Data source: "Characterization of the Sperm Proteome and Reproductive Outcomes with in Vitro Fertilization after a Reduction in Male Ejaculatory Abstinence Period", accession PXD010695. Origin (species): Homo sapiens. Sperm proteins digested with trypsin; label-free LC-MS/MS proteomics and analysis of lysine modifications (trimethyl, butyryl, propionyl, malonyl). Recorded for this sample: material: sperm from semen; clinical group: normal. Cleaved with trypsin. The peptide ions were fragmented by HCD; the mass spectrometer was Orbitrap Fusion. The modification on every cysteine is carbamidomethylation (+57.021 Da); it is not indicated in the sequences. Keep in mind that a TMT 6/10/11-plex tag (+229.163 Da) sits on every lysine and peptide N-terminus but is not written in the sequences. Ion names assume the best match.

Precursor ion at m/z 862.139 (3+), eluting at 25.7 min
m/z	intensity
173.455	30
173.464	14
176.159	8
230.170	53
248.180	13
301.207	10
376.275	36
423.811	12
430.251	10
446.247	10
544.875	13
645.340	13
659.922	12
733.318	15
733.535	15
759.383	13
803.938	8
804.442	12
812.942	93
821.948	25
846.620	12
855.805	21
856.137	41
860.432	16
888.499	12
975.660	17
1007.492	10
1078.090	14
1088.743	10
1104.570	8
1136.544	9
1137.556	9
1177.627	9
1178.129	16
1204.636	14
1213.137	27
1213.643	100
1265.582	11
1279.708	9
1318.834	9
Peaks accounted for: -
Rank 1: no peptide assigned
Precursor neutral mass: 2583.395 Da